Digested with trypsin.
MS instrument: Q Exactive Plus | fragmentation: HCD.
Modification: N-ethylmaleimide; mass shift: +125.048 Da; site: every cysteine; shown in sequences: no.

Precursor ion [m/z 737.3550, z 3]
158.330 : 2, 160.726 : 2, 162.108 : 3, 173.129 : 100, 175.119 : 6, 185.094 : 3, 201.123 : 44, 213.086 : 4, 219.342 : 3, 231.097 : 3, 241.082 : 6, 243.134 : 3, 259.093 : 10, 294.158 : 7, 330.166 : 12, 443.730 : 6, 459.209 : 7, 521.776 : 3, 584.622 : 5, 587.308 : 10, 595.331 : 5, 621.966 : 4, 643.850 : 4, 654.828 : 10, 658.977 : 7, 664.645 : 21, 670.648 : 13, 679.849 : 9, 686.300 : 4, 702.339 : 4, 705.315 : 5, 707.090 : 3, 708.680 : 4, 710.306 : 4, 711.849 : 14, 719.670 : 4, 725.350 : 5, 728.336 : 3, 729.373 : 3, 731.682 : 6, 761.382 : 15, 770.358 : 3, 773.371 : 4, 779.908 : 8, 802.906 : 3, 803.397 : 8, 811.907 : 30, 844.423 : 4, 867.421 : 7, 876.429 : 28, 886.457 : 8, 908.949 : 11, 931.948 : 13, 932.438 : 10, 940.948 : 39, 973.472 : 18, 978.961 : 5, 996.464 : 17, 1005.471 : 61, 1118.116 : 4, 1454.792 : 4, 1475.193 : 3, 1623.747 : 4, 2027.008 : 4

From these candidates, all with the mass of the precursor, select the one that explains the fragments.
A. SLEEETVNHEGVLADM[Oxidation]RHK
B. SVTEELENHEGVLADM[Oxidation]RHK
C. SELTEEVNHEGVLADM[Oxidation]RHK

SLEEETVNHEGVLADM[Oxidation]RHK, labeled A. Match counts for b and y ions: 18 for A, 10 for B and 13 for C.

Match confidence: confident
Explained peaks: 173.129 a2+, 1005.471 y17++, 201.123 b2+, 940.948 y16++, 811.907 y14++, 876.429 y15++, 973.472 y17-CH4SO++, 996.464 y17-H2O++, 761.382 y13++, 711.849 y12++, 670.648 y17+++, 931.948 y16-H2O++, 330.166 b3+, 908.949 y16-CH4SO++, 654.828 y11++, 587.308 y4+, 259.093 int EE, 932.438 y16-NH3++, 679.849 y12-CH4SO++, 803.397 y14-NH3++, 779.908 y14-CH4SO++, 886.457 y7+, 867.421 y15-H2O++, 294.158 y4++, 459.209 b4+, 241.082 int EE-H2O, 731.682 parent-NH3+++, 443.730 y7++, 702.339 y5+, 1623.747 b15+, 213.086 int ET-H2O, 773.371 y6+, 770.358 b7-H2O+, 521.776 y9++, 231.097 int ET, 802.906 y14-H2O++, 243.134 int LE